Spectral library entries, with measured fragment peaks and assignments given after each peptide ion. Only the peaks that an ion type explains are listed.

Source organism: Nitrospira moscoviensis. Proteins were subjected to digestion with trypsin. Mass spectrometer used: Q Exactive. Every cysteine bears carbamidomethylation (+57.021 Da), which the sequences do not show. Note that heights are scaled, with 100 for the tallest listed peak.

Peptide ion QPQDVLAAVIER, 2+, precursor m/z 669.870
101.071 : 29 = a1
102.055 : 67 = Imm-E
158.091 : 13 = y1-17
175.118 : 100 = y1
198.123 : 12 = a2
208.107 : 92 = b2-18
209.091 : 26 = b2-17
226.117 : 18 = b2
242.148 : 10 = AAV internal
244.091 : 25 = QD internal
337.149 : 38 = b3-17
417.245 : 12 = y3
451.193 : 16 = b4-18
452.175 : 70 = b4-17
516.311 : 16 = y4
551.244 : 13 = b5-17
587.349 : 30 = y5
658.381 : 56 = y6
660.863 : 91 = precursor-18^2
771.467 : 85 = y7
870.524 : 24 = y8
985.569 : 27 = y9
1113.617 : 36 = y10
Certainty: 0.99